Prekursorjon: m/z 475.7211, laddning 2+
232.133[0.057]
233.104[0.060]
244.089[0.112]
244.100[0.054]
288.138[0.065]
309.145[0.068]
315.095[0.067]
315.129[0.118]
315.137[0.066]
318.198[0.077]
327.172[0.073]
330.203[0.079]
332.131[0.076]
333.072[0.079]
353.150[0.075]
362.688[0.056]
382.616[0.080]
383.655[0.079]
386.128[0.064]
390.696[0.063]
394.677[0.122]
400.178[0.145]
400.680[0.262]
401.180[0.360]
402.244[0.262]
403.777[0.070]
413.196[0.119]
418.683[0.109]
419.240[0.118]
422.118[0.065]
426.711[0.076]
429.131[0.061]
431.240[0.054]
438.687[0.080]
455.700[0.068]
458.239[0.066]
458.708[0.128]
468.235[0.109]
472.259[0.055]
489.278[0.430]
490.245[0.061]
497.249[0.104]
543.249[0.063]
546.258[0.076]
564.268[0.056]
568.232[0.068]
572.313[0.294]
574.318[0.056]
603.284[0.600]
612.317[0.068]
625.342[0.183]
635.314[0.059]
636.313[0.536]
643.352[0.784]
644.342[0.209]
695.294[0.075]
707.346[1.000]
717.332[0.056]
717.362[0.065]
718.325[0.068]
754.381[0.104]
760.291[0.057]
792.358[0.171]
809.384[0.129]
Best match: DQAM[Oxidation]SQVR, probability 0.95
Elemental formula: C36H63N13O15S
Monoisotopic mass: 949.4287 Da
Precursor error: -1.1 ppm
Explained intensity: 39%
Cleavages seen: 4 of 7
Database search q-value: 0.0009
Observed mass: 949.428 Da
Order not fixed by the main ion series: D1-Q2, Q6-R8
Interpreted peaks:
y6+ 707.346
y6-CH4SO+ 643.352
y5+ 636.313
y4+ 489.278
y5-CH4SO+ 572.313
y3+ 402.244
b3+ 315.129
b2+ 244.089
y4-NH3+ 472.259

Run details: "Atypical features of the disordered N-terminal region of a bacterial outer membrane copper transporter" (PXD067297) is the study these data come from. Species of origin: Caulobacter vibrioides NA1000. Sample details: strain: NA1000; medium: PYE. Cleavage enzyme: trypsin. Spectra were acquired on timsTOF Pro.